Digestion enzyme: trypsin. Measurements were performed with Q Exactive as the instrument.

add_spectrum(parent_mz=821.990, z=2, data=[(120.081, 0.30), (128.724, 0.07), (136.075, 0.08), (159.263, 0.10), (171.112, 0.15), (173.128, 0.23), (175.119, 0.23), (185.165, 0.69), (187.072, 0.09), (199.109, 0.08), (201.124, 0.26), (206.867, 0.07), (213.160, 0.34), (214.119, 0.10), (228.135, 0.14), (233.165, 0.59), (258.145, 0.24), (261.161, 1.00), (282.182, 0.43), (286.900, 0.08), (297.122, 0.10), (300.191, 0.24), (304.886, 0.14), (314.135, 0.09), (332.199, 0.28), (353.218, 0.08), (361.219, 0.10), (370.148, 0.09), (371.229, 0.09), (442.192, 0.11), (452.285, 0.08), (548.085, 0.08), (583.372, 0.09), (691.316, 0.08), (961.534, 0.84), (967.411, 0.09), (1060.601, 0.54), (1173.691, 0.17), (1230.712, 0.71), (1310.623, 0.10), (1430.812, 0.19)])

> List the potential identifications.
VISIGIVSELTGLSVR (almost certain)

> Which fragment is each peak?
  171.112 internal-IG
  173.128 internal-IS-CO
  175.119 y1
  185.165 a2
  201.124 internal-IS
  213.160 b2
  258.145 internal-SIG
  282.182 b3-H2O
  300.191 b3
  361.219 y3
  371.229 internal-ISIG
  452.285 b5-H2O
  961.534 y9
  1060.601 y10
  1173.691 y11
  1230.712 y12
  1430.812 y14

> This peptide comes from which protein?
HTH-type transcriptional regulator TnrA (tnrA, Q45666), residues 13 to 28.

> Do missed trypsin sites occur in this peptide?
Count: 0.